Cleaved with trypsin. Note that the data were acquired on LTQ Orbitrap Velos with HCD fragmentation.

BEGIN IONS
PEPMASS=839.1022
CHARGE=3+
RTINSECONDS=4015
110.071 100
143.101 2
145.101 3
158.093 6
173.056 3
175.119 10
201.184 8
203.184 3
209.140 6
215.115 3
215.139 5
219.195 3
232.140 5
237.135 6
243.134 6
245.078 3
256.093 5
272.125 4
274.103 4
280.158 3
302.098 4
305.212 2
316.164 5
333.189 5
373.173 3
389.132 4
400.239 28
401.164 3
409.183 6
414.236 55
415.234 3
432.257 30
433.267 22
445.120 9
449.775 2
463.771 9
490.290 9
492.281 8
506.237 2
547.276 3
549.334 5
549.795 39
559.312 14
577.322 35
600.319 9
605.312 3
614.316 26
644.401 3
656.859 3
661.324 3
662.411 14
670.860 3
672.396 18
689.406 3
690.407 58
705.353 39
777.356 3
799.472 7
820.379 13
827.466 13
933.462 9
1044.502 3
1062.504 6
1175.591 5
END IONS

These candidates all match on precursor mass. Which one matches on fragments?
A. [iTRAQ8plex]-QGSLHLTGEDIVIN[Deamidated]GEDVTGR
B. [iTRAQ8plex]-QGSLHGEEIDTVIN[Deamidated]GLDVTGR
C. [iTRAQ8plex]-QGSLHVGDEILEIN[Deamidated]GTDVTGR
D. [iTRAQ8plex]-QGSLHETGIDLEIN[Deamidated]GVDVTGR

The answer is C. For the b and y ions, the match counts are 13 for A, 11 for B, 21 for C and 12 for D.

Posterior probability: 0.99
Assignments: {"110.071": "immonium H", "690.407": "b4", "414.236": "b5 2+", "549.795": "b8 2+", "705.353": "y7", "577.322": "b3", "432.257": "y4", "614.316": "b9 2+", "433.267": "b1", "672.396": "b4-H2O", "559.312": "b3-H2O", "662.411": "a4", "827.466": "b5", "820.379": "y8", "175.119": "y1", "463.771": "b6 2+", "490.290": "b2", "933.462": "y9", "492.281": "b7 2+", "799.472": "a5", "243.134": "internal-EI", "1062.504": "y10", "409.183": "internal-HVGD", "158.093": "y1-NH3", "209.140": "internal-HV-CO", "237.135": "internal-HV", "333.189": "y3", "1175.591": "y11", "316.164": "y3-NH3", "549.334": "a3", "232.140": "y2", "256.093": "internal-N[Deamidated]GT-H2O", "215.139": "internal-EI-CO", "302.098": "internal-GDE", "274.103": "internal-N[Deamidated]GT", "272.125": "internal-VGD", "389.132": "internal-N[Deamidated]GTD", "605.312": "b9-H2O 2+", "373.173": "internal-GTDV", "401.164": "internal-VGDE", "173.056": "internal-GD", "670.860": "b10 2+", "547.276": "y5", "415.234": "y4-NH3", "1044.502": "y10-H2O", "215.115": "y2-NH3", "245.078": "internal-DE", "305.212": "intact tag"}